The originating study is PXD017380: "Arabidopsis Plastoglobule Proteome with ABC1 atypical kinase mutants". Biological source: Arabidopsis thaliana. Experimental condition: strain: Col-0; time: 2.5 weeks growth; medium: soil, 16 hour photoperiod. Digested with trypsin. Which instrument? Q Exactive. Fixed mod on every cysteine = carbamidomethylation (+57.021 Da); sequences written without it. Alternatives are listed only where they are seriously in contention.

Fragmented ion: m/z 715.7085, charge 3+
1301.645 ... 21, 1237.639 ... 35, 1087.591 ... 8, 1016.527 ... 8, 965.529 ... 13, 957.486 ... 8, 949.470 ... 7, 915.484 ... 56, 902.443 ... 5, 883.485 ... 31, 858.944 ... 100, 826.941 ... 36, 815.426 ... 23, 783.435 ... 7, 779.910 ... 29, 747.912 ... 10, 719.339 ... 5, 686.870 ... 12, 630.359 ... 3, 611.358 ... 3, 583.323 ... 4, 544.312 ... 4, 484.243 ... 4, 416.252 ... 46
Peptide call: TDVLSAWSGIRPLAM[+15.9949]DPTAK 0.90
Chemical formula: C94H153N25O30S; Precursor error: +4.7 ppm; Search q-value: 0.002; Taxon: Arabidopsis thaliana; Precursor neutral mass: 2144.104 Da
Labelled peaks:
1301.645 ... 21 unassigned, 1237.639 ... 35 unassigned, 1087.591 ... 8 unassigned, 1016.527 ... 8 unassigned, 965.529 ... 13 unassigned, 957.486 ... 8 unassigned, 949.470 ... 7 unassigned, 915.484 ... 56 y17++, 902.443 ... 5 unassigned, 883.485 ... 31 y17-CH4SO++, 858.944 ... 100 y16++, 826.941 ... 36 y16-CH4SO++, 815.426 ... 23 y15++, 783.435 ... 7 unassigned, 779.910 ... 29 y14++, 747.912 ... 10 y14-CH4SO++, 719.339 ... 5 unassigned, 686.870 ... 12 y13++, 630.359 ... 3 unassigned, 611.358 ... 3 unassigned, 583.323 ... 4 unassigned, 544.312 ... 4 unassigned, 484.243 ... 4 unassigned, 416.252 ... 46 y4